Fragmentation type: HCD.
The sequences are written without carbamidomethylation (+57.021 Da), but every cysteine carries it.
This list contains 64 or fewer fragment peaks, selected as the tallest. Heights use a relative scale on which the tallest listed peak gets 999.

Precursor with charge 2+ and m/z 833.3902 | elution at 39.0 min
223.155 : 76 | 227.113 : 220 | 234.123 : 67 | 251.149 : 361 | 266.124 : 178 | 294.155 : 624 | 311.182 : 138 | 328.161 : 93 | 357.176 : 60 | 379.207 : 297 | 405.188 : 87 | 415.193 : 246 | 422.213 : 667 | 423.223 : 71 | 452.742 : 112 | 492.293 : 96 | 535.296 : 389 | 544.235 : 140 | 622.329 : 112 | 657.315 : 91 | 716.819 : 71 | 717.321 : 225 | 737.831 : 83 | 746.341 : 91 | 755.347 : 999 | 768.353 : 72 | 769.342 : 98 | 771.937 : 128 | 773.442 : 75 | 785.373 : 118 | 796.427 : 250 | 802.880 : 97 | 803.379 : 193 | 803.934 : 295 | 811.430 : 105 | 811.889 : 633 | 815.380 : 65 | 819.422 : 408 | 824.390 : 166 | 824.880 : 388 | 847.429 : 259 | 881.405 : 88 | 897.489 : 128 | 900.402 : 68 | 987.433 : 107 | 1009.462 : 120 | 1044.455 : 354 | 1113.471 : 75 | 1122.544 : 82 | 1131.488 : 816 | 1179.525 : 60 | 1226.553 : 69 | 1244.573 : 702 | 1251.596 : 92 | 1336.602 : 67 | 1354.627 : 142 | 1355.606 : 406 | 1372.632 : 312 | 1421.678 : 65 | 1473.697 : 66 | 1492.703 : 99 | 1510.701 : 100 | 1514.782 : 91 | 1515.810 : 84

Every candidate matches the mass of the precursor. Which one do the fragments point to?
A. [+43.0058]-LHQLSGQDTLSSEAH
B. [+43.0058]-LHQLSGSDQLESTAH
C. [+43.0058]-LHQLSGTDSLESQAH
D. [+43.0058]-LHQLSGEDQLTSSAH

Answer: B
Matched b and y fragment ions: 12 for A, 22 for B, 12 for C and 12 for D.

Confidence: 99%
Annotated peaks:
ion	m/z
y2	227.113
internal-HQ	266.124
b2	294.155
y3	328.161
internal-DQL	357.176
internal-HQL	379.207
b3-NH3	405.188
y4	415.193
b3	422.213
b4	535.296
y5	544.235
b5	622.329
y6	657.315
y14-H2O++	746.341
y14++	755.347
y7-NH3	768.353
y7	785.373
precursor-H2O++	824.390
precursor-NH3++	824.880
b8	881.405
y8	900.402
y9	987.433
b9	1009.462
y10	1044.455
y11-H2O	1113.471
b10	1122.544
y11	1131.488
y12-H2O	1226.553
y12	1244.573
b11	1251.596
y13-H2O	1354.627
y13-NH3	1355.606
y13	1372.632
b14-H2O	1492.703
b14	1510.701